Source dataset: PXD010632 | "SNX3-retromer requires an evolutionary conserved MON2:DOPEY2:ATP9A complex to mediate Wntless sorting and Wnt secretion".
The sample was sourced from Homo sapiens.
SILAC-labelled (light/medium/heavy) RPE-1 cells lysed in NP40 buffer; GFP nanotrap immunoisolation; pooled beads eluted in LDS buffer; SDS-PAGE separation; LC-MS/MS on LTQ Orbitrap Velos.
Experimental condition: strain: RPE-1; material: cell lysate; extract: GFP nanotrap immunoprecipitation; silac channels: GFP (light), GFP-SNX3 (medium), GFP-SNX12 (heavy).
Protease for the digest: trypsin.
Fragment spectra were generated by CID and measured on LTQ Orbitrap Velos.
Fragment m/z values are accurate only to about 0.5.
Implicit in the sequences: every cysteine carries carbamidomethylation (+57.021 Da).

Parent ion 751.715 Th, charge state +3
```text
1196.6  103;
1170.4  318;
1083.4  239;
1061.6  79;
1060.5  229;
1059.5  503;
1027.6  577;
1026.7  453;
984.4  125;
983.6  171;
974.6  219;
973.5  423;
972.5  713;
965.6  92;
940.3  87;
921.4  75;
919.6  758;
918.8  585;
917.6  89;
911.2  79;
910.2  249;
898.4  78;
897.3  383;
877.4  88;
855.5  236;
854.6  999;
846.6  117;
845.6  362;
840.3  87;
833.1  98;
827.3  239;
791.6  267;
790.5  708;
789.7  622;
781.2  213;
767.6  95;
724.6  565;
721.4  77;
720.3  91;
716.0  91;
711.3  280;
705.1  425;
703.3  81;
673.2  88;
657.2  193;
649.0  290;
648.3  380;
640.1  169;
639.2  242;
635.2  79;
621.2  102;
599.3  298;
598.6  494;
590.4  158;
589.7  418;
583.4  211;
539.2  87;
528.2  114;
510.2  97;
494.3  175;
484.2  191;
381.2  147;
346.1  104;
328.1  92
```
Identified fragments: 484.2 y4, 583.4 y5 +V, 972.5 y8 +PEY, 1059.5 y9 +S, 1196.6 y10 +H, 598.6 y10(2+), 648.3 y11(2+) +V, 705.1 y12(2+) +L, 789.7 y14(2+) +LG, 854.6 y15(2+) +E, 918.8 y16(2+) +E, 983.6 y17(2+) +E, 528.2 b5-H2O, 657.2 b6-H2O, 940.3 b9-H2O, 973.5 y8 iso1, 1060.5 y9 iso1
Proposed peptides: {"EASEEELGLVHSPEYVSLVR(+10.01)": 0.99}
Calculated monoisotopic mass: 2252.1200 Da
Explained intensity: 39%
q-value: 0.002
Source protein: Polyamine deacetylase HDAC10 (HDAC10, Q969S8)
Taxon: Homo sapiens